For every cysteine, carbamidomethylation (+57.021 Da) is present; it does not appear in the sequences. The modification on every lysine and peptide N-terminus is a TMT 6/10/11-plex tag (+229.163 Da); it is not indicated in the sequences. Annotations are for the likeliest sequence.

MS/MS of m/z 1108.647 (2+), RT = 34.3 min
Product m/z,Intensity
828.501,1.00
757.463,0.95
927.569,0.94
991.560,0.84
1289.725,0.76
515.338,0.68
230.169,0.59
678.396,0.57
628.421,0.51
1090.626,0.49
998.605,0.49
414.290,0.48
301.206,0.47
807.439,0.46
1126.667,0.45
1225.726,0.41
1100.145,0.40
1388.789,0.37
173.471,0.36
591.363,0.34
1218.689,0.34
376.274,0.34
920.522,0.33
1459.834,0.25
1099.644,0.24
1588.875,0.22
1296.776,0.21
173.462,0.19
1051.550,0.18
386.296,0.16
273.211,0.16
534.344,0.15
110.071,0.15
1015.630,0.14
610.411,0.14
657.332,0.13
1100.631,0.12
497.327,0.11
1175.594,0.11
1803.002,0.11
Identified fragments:
230.169  cleaved tag
273.211  a1
301.206  b1
376.274  y1
386.296  a2
414.290  b2
497.327  b3-H2O
515.338  b3
534.344  y3
591.363  y4
610.411  b4-H2O
628.421  b4
678.396  y5
757.463  b5
807.439  y6
828.501  b6
920.522  y7
927.569  b7
991.560  y8
998.605  b8
1090.626  y9
1099.644  p-H2O^2
1100.145  p-H2O^2+i
1126.667  b9
1218.689  y10
1225.726  b10
1289.725  y11
1296.776  b11
1388.789  y12
1459.834  y13
1588.875  y14
1803.002  y16
Proposed peptide: AITIEAVAQVALESGGTK
Probability correct: 99%
Modified residues: only the fixed ones | Theoretical neutral mass: 2215.2829 Da | Intensity explained: 91% | Backbone bonds with an ion: 16 of 17 | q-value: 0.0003 | Source protein: Hydrolase-like protein (CTHT_0049390, G0SB94) | Location: 245-262 | Precursor neutral mass: 2215.279 Da

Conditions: Sample organism: Thermochaetoides thermophila. Sample conditions: strain: CGMCC 3.17990; material: mycelium; medium: CCM medium; time: 3 days growth; temperature: 30, 50 and 55 °C mixed in one TMT set; fraction: 12. The protease used was trypsin. Fragmentation by HCD; spectra measured on Q Exactive Plus.